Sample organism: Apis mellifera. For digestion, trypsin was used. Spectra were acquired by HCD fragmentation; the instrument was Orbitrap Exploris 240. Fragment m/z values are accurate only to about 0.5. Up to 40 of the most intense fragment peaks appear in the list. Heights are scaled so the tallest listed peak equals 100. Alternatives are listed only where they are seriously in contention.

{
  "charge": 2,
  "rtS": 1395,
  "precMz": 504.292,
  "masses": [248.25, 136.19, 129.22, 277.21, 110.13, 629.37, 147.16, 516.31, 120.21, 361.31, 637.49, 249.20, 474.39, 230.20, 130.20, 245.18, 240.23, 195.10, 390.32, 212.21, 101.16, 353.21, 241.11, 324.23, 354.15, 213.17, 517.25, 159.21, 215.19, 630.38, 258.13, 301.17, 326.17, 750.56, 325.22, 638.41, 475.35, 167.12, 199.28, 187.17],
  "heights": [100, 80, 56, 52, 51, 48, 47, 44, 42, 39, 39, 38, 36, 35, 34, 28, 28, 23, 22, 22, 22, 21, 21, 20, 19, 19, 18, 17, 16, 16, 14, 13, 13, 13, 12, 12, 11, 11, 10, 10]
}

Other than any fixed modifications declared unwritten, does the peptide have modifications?
No, there is none to report.

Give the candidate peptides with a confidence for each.
1) QEIYLITK	99%

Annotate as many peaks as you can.
248.25 [y(2)]; 136.19 [immonium Y]; 129.22 [y(1)-H2O]; 629.37 [b(5)-H2O]; 147.16 [y(1)]; 516.31 [b(4)-H2O]; 361.31 [y(3)]; 637.49 [y(5)]; 474.39 [y(4)]; 230.20 [a(2)]; 240.23 [b(2)-H2O]; 101.16 [a(1)]; 353.21 [b(3)-H2O]; 258.13 [b(2)]; 750.56 [y(6)]; 638.41 [y(5) 13C]; 475.35 [y(4) 13C]

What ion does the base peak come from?
m/z 248.25 = y(2); the last 2 residues (TK), charge 1+.

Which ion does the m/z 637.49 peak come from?
m/z 637.49 represents y(5), namely the last 5 residues (YLITK), charge 1+.

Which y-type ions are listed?
y1, y2, y3, y4, y5 and y6.